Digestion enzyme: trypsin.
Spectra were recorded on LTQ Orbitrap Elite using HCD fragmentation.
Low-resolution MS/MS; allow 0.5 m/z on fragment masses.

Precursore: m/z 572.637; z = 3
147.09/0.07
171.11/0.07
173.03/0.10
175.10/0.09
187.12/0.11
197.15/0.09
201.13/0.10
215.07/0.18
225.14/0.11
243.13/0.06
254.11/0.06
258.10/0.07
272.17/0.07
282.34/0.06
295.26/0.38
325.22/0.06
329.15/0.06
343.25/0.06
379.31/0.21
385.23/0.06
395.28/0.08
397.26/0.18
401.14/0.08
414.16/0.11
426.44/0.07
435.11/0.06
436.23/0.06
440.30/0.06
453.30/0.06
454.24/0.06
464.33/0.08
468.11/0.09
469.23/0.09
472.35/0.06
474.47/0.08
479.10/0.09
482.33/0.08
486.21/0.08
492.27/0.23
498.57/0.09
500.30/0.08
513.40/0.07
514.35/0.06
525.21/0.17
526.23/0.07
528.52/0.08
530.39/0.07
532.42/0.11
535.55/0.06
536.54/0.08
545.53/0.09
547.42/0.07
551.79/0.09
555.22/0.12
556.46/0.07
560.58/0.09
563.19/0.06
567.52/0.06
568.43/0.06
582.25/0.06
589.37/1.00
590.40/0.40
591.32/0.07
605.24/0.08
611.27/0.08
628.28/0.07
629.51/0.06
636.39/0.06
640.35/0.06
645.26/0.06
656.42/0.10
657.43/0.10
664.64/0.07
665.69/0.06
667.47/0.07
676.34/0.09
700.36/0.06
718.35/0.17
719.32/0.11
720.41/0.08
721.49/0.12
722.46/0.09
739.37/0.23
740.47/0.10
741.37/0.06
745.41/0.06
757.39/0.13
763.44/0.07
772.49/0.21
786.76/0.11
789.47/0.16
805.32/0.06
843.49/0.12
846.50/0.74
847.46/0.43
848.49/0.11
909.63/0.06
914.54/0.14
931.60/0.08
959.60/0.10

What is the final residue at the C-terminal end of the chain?
Arginine, R.

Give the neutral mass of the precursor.
With 1.00728 as the proton mass, (m/z − 1.00728) × 3 = 1714.889 Da.

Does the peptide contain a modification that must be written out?
No modifications to list.

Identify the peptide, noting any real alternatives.
ELGDAGLTIGAEPLGFR
How sure: 99%
Other contenders: -

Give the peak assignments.
y5	589.37
y8	846.50
y8 M+1	847.46
y5 M+1	590.40
y5^2	295.26
y4	492.27
b8-H2O	739.37
y3 or b8^2	379.31
a2	215.07
b6-H2O	525.21
y6	718.35
y7	789.47
b8	757.39
b2-H2O	225.14
b8-H2O M+1	740.47
y9	959.60
b7	656.42
y1	175.10
b5	486.21
b6-H2O M+1	526.23
b2	243.13

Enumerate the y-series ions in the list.
y1, y4, y5, y6, y7, y8 and y9.

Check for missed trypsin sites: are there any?
The peptide contains none.

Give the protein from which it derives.
Beta-lactamase domain protein (Ccel_0321, B8I5P1, Ruminiclostridium cellulolyticum), residues 355 to 371.